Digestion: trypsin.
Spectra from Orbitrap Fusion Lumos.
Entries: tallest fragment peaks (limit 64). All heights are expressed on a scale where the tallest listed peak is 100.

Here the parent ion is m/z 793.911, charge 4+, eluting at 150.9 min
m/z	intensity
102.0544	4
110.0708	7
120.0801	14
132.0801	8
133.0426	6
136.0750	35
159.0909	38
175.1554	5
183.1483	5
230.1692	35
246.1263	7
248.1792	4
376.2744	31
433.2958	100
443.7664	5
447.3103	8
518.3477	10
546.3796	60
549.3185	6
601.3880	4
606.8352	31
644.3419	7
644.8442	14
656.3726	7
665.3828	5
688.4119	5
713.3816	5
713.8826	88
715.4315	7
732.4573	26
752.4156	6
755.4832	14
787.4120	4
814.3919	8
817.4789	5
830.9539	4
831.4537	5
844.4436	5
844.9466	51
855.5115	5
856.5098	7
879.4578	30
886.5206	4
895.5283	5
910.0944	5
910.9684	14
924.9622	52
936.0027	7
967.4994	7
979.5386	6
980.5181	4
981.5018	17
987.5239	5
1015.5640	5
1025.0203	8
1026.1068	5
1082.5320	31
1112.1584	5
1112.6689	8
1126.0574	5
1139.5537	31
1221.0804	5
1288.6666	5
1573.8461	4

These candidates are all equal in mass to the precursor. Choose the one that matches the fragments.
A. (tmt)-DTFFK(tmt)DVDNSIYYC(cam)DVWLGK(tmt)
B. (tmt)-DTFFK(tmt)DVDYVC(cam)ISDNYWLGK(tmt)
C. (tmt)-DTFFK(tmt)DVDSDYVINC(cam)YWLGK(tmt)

B - (tmt)-DTFFK(tmt)DVDYVC(cam)ISDNYWLGK(tmt).

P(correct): 0.99
Fragment annotation:
- y1, 376.2744
- y2, 433.2958
- y3, 546.3796
- y4, 732.4573
- y5, 895.5283
- b5(2+), 549.3185
- b6(2+), 606.8352
- b7(2+), 656.3726
- b8(2+), 713.8826
- b10(2+), 844.9466
- b11(2+), 924.9622
- b12(2+), 981.5018
- b13(2+), 1025.0203
- b14(2+), 1082.5320
- b15(2+), 1139.5537
- b16(2+), 1221.0804
- y4-NH3, 715.4315
- F immonium, 120.0801
- C(cam) immonium, 133.0426
- Y immonium, 136.0750
- W immonium, 159.0909
- cleaved tag, 230.1692